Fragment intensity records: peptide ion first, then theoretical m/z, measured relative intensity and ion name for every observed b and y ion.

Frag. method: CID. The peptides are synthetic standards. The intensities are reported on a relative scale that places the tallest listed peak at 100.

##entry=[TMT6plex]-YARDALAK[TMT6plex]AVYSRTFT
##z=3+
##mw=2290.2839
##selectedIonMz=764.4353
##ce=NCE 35
idx	M/Z	Abund	Annotation
1	368.182	14.0	y3
2	393.234	9.3	b1
3	460.264	4.7	b6++
4	464.271	7.0	b2
5	495.782	2.3	b7++
6	524.283	2.3	y4
7	611.315	9.3	y5
8	620.372	20.9	b3
9	651.374	18.6	y9++
10	674.411	32.6	b8++
11	686.893	18.6	y10++
12	709.930	100.0	b9++
13	735.399	51.2	b4
14	774.378	11.6	y6
15	778.954	81.4	y12++
16	806.436	4.7	b5
17	836.467	32.6	y13++
18	840.995	18.6	b11++
19	873.446	14.0	y7
20	884.512	14.0	b12++
21	914.518	4.7	y14++
22	919.520	7.0	b6
23	944.484	16.3	y8
24	950.036	16.3	y15++
25	962.562	4.7	b13++
26	990.557	14.0	b7
27	1086.620	2.3	b15++
28	1372.779	4.7	y10
29	1556.900	4.7	y12
//

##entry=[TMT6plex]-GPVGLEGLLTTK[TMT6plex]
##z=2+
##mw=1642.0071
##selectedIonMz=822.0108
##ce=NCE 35
idx	M/Z	Abund	Annotation
1	287.192	18.0	b1
2	376.276	28.0	y1
3	384.244	3.0	b2
4	477.323	38.0	y2
5	483.313	29.0	b3
6	540.334	33.0	b4
7	578.371	60.0	y3
8	653.418	38.0	b5
9	678.919	8.0	y11++
10	691.455	53.0	y4
11	782.461	87.0	b6
12	804.539	28.0	y5
13	839.482	23.0	b7
14	861.561	100.0	y6
15	952.567	54.0	b8
16	990.603	51.0	y7
17	1065.651	55.0	b9
18	1103.687	18.0	y8
19	1160.709	57.0	y9
20	1166.698	26.0	b10
21	1259.777	5.0	y10
22	1267.746	9.0	b11
23	1356.830	31.0	y11
//

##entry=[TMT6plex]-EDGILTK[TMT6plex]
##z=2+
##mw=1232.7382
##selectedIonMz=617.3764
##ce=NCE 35
idx	M/Z	Abund	Annotation
1	359.213	18.0	b1
2	376.276	27.0	y1
3	474.240	100.0	b2
4	477.323	28.0	y2
5	531.261	18.0	b3
6	590.407	37.0	y3
7	644.345	26.0	b4
8	703.492	6.0	y4
9	757.429	21.0	b5
10	760.513	93.0	y5
11	858.477	11.0	b6
12	875.540	28.0	y6
//

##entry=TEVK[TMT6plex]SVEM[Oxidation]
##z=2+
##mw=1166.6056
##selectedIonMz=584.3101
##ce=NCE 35
idx	M/Z	Abund	Annotation
1	166.053	3.0	y1
2	231.098	8.0	b2
3	295.096	32.0	y2
4	330.166	4.0	b3
5	344.216	2.0	b4++
6	387.732	1.0	b5++
7	394.164	5.0	y3
8	419.731	5.0	y5++
9	437.266	6.0	b6++
10	469.265	24.0	y6++
11	481.196	21.0	y4
12	501.787	9.0	b7++
13	533.786	3.0	y7++
14	687.424	36.0	b4
15	774.456	12.0	b5
16	838.454	16.0	y5
17	873.524	100.0	b6
18	937.523	6.0	y6
19	1002.567	33.0	b7
//

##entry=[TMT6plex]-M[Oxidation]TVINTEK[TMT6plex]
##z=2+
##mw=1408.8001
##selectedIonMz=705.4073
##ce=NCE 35
idx	M/Z	Abund	Annotation
1	360.708	3.0	y4++
2	376.276	72.0	y1
3	377.206	30.0	b1
4	478.253	15.0	b2
5	505.318	29.0	y2
6	577.322	31.0	b3
7	606.366	34.0	y3
8	690.406	21.0	b4
9	720.409	72.0	y4
10	804.449	11.0	b5
11	833.493	100.0	y5
12	905.496	6.0	b6
13	932.561	43.0	y6
14	1033.609	58.0	y7
15	1034.539	53.0	b7
//

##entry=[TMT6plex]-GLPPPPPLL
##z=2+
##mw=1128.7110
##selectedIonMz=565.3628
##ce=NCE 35
idx	M/Z	Abund	Annotation
1	342.239	4.7	y3
2	400.276	100.0	b2
3	439.292	31.2	y4
4	497.328	12.5	b3
5	536.344	18.7	y5
6	594.381	10.9	b4
7	633.397	6.2	y6
8	691.434	14.1	b5
9	730.450	76.5	y7
10	788.487	4.7	b6
11	998.624	4.7	b8
//

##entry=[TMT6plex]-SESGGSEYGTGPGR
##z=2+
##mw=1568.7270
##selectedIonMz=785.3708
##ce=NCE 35
idx	M/Z	Abund	Annotation
1	317.202	19.0	b1
2	329.193	6.0	y3
3	386.215	14.0	y4
4	418.698	20.0	y8++
5	446.245	46.0	b2
6	487.262	8.0	y5
7	533.277	19.0	b3
8	544.284	16.0	y6
9	562.752	2.0	y12++
10	590.298	11.0	b4
11	627.273	5.0	y13++
12	647.320	21.0	b5
13	707.347	100.0	y7
14	734.352	17.0	b6
15	836.390	15.0	y8
16	863.394	94.0	b7
17	923.422	12.0	y9
18	980.443	12.0	y10
19	1026.458	38.0	b8
20	1037.465	40.0	y11
21	1083.479	31.0	b9
22	1124.497	81.0	y12
23	1184.527	39.0	b10
24	1241.548	28.0	b11
25	1253.539	23.0	y13
26	1395.623	16.0	b13
//

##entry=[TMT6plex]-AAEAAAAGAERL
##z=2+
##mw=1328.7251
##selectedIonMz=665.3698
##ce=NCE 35
idx	M/Z	Abund	Annotation
1	288.203	22.0	y2
2	301.207	31.0	b1
3	344.193	7.0	y7++
4	372.244	30.0	b2
5	415.230	2.0	y9++
6	417.246	2.0	y3
7	488.283	4.0	y4
8	501.287	68.0	b3
9	545.304	19.0	y5
10	572.324	48.0	b4
11	599.823	100.0	b11++
12	616.341	18.0	y6
13	643.361	57.0	b5
14	687.378	24.0	y7
15	714.398	64.0	b6
16	758.416	36.0	y8
17	785.435	55.0	b7
18	829.453	75.0	y9
19	842.457	30.0	b8
20	913.494	30.0	b9
21	958.495	36.0	y10
22	1029.532	60.0	y11
23	1042.537	42.0	b10
//

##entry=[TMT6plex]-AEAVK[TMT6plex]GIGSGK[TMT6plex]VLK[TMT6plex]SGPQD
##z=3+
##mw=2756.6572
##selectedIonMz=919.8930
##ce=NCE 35
idx	M/Z	Abund	Annotation
1	301.207	13.0	b1
2	359.156	8.7	y3
3	430.250	39.1	b2
4	479.310	21.7	b5++
5	501.287	30.4	b3
6	503.210	4.3	y5
7	507.821	30.4	b6++
8	564.363	39.1	b7++
9	592.874	13.0	b8++
10	600.355	30.4	b4
11	636.390	13.0	b9++
12	664.901	13.0	b10++
13	715.443	8.7	y9++
14	743.953	30.4	y10++
15	787.469	39.1	y11++
16	815.980	34.8	y12++
17	843.529	95.6	b11++
18	860.468	82.6	y6
19	872.522	17.4	y13++
20	893.064	56.5	b12++
21	901.033	47.8	y14++
22	949.606	100.0	b13++
23	957.613	73.9	b5
24	973.552	65.2	y7
25	1014.635	34.8	b6
26	1072.620	47.8	y8
27	1079.662	73.9	y15++
28	1127.719	78.2	b7
29	1129.196	82.6	y16++
30	1164.714	91.3	y17++
31	1171.751	26.1	b15++
32	1184.740	21.7	b8
33	1200.261	47.8	b16++
34	1229.236	52.2	y18++
35	1271.772	13.0	b9
36	1328.794	8.7	b10
37	1486.899	8.7	y10
38	1573.931	8.7	y11
39	1630.953	26.1	y12
40	1686.052	4.3	b11
41	1744.037	4.3	y13
42	1785.120	4.3	b12
43	1801.058	13.0	y14
//

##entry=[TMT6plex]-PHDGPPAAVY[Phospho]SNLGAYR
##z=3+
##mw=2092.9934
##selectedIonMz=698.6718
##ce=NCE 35
idx	M/Z	Abund	Annotation
1	232.645	1.0	b2++
2	290.158	5.0	b3++
3	318.669	10.0	b4++
4	338.182	8.0	y2
5	367.195	49.0	b5++
6	409.219	7.0	y3
7	415.722	20.0	b6++
8	451.240	96.0	b7++
9	464.282	15.0	b2
10	466.241	40.0	y4
11	486.759	100.0	b8++
12	512.218	2.0	y8++
13	536.293	31.0	b9++
14	561.753	31.0	y9++
15	579.309	42.0	b3
16	597.271	25.0	y10++
17	632.790	3.0	y11++
18	636.330	31.0	b4
19	657.808	57.0	b10++
20	681.316	23.0	y12++
21	693.368	7.0	y6
22	729.842	31.0	y13++
23	733.383	8.0	b5
24	758.345	22.0	b12++
25	780.400	40.0	y7
26	814.887	35.0	b13++
27	815.867	13.0	y15++
28	830.436	3.0	b6
29	843.398	15.0	b14++
30	878.917	9.0	b15++
31	884.396	4.0	y16++
32	901.473	26.0	b7
33	960.448	11.0	b16++
34	972.510	27.0	b8
35	1023.430	70.0	y8
36	1071.578	5.0	b9
37	1122.498	39.0	y9
38	1193.535	25.0	y10
39	1264.572	4.0	y11
40	1361.625	6.0	y12
//

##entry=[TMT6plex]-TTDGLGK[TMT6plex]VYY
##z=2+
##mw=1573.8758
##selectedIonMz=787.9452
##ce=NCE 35
idx	M/Z	Abund	Annotation
1	331.218	5.0	b1
2	429.750	4.0	y5++
3	432.266	4.0	b2
4	514.803	1.0	y7++
5	547.292	92.0	b3
6	566.342	37.0	b7++
7	604.314	4.0	b4
8	615.877	54.0	b8++
9	697.408	59.0	b9++
10	717.398	8.0	b5
11	774.419	2.0	b6
12	801.471	4.0	y4
13	858.492	14.0	y5
14	971.576	3.0	y6
15	1028.598	100.0	y7
16	1143.625	6.0	y8
17	1244.672	10.0	y9
//

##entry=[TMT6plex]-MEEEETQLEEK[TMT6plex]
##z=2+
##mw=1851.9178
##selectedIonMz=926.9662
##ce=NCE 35
idx	M/Z	Abund	Annotation
1	361.211	22.0	b1
2	376.276	75.0	y1
3	488.779	2.0	y6++
4	490.253	57.0	b2
5	505.318	85.0	y2
6	617.822	2.0	y8++
7	619.296	76.0	b3
8	634.361	63.0	y3
9	746.864	5.0	y10++
10	747.445	67.0	y4
11	748.339	92.0	b4
12	875.504	29.0	y5
13	877.381	100.0	b5
14	976.551	89.0	y6
15	978.429	32.0	b6
16	1105.594	56.0	y7
17	1106.487	92.0	b7
18	1219.571	67.0	b8
19	1234.636	73.0	y8
20	1348.614	90.0	b9
21	1363.679	53.0	y9
22	1477.657	72.0	b10
23	1492.722	46.0	y10
//